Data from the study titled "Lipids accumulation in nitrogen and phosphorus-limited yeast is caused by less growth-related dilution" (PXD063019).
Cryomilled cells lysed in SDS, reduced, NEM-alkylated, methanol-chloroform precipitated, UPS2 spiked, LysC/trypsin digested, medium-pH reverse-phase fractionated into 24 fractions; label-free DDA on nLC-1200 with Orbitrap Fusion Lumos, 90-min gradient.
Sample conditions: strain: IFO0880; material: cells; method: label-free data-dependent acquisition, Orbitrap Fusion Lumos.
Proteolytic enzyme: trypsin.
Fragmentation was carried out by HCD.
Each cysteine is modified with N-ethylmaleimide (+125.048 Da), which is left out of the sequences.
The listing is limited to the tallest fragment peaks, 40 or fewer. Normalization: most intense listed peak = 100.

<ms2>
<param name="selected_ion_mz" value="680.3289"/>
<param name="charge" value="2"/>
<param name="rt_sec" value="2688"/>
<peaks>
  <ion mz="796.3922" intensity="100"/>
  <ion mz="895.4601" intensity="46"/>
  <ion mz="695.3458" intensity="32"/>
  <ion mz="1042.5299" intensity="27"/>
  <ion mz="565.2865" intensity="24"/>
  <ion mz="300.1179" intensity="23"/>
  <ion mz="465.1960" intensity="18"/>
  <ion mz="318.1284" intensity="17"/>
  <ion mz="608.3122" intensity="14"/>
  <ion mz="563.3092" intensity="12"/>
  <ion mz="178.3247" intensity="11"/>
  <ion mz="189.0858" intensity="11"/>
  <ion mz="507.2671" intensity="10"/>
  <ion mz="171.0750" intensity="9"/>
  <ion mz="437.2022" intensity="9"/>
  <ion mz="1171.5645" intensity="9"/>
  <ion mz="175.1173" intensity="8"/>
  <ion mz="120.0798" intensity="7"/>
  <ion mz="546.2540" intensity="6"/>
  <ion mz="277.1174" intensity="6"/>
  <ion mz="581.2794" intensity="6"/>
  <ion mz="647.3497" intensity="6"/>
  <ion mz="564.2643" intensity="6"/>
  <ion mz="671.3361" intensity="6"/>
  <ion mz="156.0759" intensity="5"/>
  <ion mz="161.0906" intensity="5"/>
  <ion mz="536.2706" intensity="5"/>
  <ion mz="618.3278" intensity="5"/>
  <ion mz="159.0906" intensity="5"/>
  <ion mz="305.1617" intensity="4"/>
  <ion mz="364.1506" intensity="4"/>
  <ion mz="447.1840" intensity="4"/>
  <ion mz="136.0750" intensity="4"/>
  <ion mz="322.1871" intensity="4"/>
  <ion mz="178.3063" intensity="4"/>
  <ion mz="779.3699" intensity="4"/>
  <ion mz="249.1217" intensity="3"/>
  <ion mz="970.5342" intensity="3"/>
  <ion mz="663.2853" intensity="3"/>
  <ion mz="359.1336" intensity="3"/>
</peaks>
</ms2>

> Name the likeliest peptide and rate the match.
1. TSEFVTSTGQFR (near certain)

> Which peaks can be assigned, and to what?
175.1173 → y1
322.1871 → y2
507.2671 → y4
608.3122 → y5
695.3458 → y6
796.3922 → y7
895.4601 → y8
1042.5299 → y9
1171.5645 → y10
189.0858 → b2
318.1284 → b3
465.1960 → b4
564.2643 → b5
305.1617 → y2-NH3
779.3699 → y7-NH3
171.0750 → b2-H2O
300.1179 → b3-H2O
447.1840 → b4-H2O
546.2540 → b5-H2O
161.0906 → a2
437.2022 → a4
536.2706 → a5
249.1217 → int. EF-CO
277.1174 → int. EF
364.1506 → int. SEF
120.0798 → Imm-F

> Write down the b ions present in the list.
b2, b3, b4 and b5.

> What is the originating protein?
RHTO0S25e01266g1_1 (RHTO0S_25e01266g, A0A061BH78, Rhodotorula toruloides), residues 128 to 139; the same sequence is also encoded elsewhere (other genes: 3).

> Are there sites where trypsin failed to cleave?
Count: 0.